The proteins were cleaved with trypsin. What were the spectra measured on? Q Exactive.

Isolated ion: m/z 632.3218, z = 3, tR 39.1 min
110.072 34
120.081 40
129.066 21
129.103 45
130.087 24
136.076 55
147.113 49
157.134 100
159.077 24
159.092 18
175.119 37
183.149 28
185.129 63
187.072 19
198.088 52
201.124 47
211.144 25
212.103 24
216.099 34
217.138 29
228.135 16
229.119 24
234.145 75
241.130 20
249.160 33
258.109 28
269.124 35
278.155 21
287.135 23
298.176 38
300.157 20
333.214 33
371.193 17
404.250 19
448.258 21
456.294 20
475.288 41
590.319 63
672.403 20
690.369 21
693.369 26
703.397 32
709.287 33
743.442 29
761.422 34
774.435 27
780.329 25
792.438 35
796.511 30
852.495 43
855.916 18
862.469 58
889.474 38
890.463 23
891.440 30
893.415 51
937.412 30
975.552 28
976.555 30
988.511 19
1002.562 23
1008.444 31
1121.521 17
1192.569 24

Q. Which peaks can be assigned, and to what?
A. 147.113 (y1); 234.145 (y2); 333.214 (y3); 404.250 (y4); 475.288 (y5); 590.319 (y6); 703.397 (y7); 774.435 (y8); 889.474 (y9); 1002.562 (y10); 855.916 (y17++); 891.440 (y18++); 185.129 (b2); 893.415 (b9); 1121.521 (b11); 1192.569 (b12); 129.103 (y1-H2O); 130.087 (y1-NH3); 157.134 (a2); 258.109 (int(DAA)); 300.157 (int(IDA)); 371.193 (int(ALDA)); 110.072 (Imm-H)

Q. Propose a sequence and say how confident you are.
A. LAGDNHGLDIDALDAAVSK
Conf.: 0.98
Other possibilities: none close

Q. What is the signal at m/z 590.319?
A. The ion observed at m/z 590.319 is y6. It represents the last 6 residues (DAAVSK), charge 1+.

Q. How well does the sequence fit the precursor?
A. Computed m/z 632.3217, giving +0.2 ppm error.

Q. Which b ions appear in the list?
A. b2, b9, b11 and b12.

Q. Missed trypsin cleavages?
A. Missed sites: 0.